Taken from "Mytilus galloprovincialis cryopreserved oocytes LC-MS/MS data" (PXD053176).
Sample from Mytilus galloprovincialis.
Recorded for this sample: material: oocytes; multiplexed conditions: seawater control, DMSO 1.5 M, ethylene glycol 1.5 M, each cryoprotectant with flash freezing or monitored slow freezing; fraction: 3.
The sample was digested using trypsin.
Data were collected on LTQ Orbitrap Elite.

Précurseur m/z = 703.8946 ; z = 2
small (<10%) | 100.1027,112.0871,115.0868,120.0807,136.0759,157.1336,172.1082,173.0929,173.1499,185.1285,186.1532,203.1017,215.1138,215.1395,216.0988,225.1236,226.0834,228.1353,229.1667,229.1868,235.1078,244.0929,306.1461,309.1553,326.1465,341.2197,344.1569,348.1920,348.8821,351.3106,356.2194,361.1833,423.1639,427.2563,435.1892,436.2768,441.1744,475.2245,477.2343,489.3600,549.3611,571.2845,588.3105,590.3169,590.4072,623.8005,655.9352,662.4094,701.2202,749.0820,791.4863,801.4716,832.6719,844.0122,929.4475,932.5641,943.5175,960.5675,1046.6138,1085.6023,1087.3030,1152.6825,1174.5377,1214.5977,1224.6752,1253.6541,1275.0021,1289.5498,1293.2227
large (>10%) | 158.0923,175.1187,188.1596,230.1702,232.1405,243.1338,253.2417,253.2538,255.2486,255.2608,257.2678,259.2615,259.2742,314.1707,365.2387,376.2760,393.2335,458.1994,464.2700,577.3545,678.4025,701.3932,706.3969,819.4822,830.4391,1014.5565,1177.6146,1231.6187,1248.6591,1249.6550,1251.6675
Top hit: (+229.16)-YAIEILNEGR
Chance of being right: 99%
Formula: C60[13C]4H104N15[15N]O19; Theoretical neutral mass: 1405.7768 Da; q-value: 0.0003; Source protein: Short/branched chain specific acyl-CoA dehydrogenase, mitochondrial (MGAL_10B006823, A0A8B6DBZ7); Precursor neutral mass: 1405.775 Da
Explained peaks: 112.0871 = immonium R-NH3, 136.0759 = immonium Y, 158.0923 = y1-NH3, 175.1187 = y1, 215.1138 = y2-NH3, 230.1702 = cleaved tag, 232.1405 = y2, 314.1707 = internal-AIE, 341.2197 = internal-ILN, 344.1569 = y3-NH3, 356.2194 = internal-IEI, 361.1833 = y3, 365.2387 = a1, 393.2335 = b1, 427.2563 = internal-AIEI, 436.2768 = a2, 458.1994 = y4-NH3, 464.2700 = b2, 475.2245 = y4, 549.3611 = a3, 571.2845 = y5-NH3, 577.3545 = b3, 588.3105 = y5, 678.4025 = a4, 701.3932 = y6, 706.3969 = b4, 791.4863 = a5, 801.4716 = b5-H2O, 819.4822 = b5, 830.4391 = y7, 932.5641 = b6, 943.5175 = y8, 1014.5565 = y9, 1046.6138 = b7